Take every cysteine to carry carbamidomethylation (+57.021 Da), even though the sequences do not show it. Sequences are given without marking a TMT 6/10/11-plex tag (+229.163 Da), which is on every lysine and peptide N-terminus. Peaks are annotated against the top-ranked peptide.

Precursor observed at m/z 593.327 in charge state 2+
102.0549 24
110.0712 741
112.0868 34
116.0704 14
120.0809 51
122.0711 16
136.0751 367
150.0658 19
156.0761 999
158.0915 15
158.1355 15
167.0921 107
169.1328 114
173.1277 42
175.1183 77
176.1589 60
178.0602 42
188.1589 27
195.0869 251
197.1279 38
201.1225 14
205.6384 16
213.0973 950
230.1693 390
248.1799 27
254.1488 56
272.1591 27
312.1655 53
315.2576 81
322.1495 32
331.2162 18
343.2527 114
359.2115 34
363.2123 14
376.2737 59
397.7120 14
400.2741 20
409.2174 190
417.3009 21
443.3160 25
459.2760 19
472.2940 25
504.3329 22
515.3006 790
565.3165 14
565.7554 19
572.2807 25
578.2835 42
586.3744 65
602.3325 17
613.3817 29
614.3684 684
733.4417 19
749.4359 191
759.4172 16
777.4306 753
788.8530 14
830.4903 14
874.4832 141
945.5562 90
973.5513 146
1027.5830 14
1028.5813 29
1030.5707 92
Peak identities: 110.07: H immonium, 136.08: Y immonium, 156.08: y(1), 169.13: internal-PV-CO, 195.09: y(2)-H2O, 197.13: internal-PV, 213.10: y(2), 230.17: cleaved tag, 254.15: internal-PVG, 312.17: y(3), 315.26: a(1), 343.25: b(1), 400.27: b(2), 409.22: y(4), 515.30: b(3), 572.28: y(5), 586.37: a(4), 614.37: b(4), 749.44: a(5), 759.42: b(5)-H2O, 777.43: b(5), 874.48: b(6), 945.56: a(7), 973.55: b(7), 1030.57: b(8)
Top candidate: IGDVYPVGH
How sure: 0.99
Mods: only the fixed ones | Share of listed intensity explained: 87% | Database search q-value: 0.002 | Observed mass: 1184.639 Da | Cleavage: one end was not made by the enzyme | Stretches of unproven order: none

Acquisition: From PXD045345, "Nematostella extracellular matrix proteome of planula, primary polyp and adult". The sample under study is from Nematostella vectensis. Sample conditions: material: decellularized mesoglea (extracellular matrix). The protein sample was treated with trypsin for digestion. Source instrument: Q Exactive.